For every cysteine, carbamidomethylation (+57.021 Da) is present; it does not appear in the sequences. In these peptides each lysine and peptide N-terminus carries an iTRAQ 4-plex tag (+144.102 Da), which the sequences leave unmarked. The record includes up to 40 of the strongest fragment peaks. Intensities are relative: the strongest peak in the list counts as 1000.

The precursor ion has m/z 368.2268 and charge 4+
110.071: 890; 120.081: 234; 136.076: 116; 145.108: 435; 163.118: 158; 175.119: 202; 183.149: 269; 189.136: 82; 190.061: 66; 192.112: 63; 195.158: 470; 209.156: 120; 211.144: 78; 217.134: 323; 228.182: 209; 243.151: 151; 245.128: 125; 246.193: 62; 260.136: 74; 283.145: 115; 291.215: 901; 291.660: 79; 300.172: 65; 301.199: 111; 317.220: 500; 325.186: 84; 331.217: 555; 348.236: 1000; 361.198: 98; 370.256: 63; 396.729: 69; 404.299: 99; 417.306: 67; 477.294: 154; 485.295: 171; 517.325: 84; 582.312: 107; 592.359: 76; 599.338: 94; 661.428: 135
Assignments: imm H = 110.071; imm F = 120.081; cleaved tag = 145.108; internal PI-CO = 183.149; b1++ = 209.156; internal PI = 211.144; internal PF-CO = 217.134; y3++ = 243.151; internal PF = 245.128; y1+ = 291.215; y4-NH3++ = 291.660; y4++ = 300.172; internal PIN = 325.186; b3++ = 331.217; y2+ = 348.236; y6-NH3++ = 396.729; b1+ = 417.306; y3+ = 485.295; y4-NH3+ = 582.312; y4+ = 599.338; b3+ = 661.428
Top hit: KPFPINHGK 0.90
Mods: only the fixed ones | Calculated mass: 1468.8880 Da | Mass error: -6.7 ppm | Share of listed intensity explained: 68% | Backbone bonds with an ion: 6 of 8 | Observed mass: 1468.878 Da

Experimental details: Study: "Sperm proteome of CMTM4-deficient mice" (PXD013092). Material from Mus musculus was analysed. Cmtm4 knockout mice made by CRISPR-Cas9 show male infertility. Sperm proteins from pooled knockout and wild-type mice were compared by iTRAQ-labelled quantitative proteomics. Experimental condition: material: sperm; itraq mix: Cmtm4 knockout and wild type. Digestion protease: trypsin. What were the spectra measured on? Q Exactive.